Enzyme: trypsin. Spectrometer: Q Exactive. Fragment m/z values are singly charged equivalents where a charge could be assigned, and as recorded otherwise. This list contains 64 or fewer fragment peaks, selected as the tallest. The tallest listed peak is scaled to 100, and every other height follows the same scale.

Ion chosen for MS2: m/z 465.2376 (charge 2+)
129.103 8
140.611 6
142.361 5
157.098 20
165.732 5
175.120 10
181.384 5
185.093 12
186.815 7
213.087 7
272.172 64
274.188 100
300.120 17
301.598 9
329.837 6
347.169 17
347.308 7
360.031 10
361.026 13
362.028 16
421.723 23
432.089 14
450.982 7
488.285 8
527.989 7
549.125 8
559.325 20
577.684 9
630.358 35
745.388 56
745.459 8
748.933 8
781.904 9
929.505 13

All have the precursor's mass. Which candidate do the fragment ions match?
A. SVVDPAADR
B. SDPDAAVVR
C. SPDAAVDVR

C, sequence SPDAAVDVR.

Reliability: high
Matched peaks: a2 at 157.098, y1 at 175.120, b2 at 185.093, int PD at 213.087, y2 at 274.188, b3 at 300.120, y8²⁺ at 421.723, y4 at 488.285, y5 at 559.325, y6 at 630.358, y7 at 745.388